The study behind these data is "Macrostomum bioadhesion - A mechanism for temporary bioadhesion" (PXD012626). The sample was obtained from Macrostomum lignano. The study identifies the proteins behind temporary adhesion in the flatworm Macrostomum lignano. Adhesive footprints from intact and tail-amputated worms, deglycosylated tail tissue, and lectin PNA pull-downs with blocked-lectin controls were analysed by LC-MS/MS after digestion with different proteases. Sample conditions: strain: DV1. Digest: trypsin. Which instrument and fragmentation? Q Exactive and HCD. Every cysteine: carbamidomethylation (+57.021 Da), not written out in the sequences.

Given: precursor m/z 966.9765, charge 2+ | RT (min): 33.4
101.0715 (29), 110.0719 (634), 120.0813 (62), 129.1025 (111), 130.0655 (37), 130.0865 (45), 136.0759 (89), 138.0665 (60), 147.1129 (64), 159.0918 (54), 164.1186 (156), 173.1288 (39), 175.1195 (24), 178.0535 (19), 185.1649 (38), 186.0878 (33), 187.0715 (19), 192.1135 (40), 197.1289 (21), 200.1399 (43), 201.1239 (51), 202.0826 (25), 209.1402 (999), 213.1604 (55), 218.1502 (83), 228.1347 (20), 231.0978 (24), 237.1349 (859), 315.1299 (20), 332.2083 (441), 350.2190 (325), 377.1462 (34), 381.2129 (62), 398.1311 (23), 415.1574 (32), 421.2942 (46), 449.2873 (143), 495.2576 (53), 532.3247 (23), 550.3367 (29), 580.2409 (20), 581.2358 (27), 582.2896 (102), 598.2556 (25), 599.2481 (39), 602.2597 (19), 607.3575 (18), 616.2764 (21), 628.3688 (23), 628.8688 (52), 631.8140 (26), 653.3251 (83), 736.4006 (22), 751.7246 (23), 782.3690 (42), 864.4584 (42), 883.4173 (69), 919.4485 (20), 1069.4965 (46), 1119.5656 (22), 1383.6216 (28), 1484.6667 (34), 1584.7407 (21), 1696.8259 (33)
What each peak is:
y1 147.11
y2 218.15
y3 381.21
y4 495.26
y5 582.29
y6 653.33
y7 782.37
y8 883.42
y9 1069.50
y12 1383.62
y13 1484.67
y15 1696.83
b2 237.13
b3 350.22
b4 449.29
b5 550.34
b6 607.36
b7 736.40
b8 864.46
y1-H2O 129.10
y1-NH3 130.09
y2-H2O 200.14
y2-NH3 201.12
b3-H2O 332.21
b5-H2O 532.32
b11-H2O^2 631.81
a2 209.14
a4 421.29
internal VI-CO 185.16
internal GE 187.07
internal SN 202.08
internal VI 213.16
internal TE 231.10
internal GEQ 315.13
immonium Q 101.07
immonium H 110.07
immonium Y 136.08
immonium W 159.09
Peptide: HVIVTGEQWTEASNYAK
Estimated probability: 99%
Close rivals: nothing close
Modified residues: none; Precursor mass error: +0.4 ppm; Cleavages seen: 15 of 16; Precursor neutral mass: 1931.938 Da; Order taken from the database: H1-V2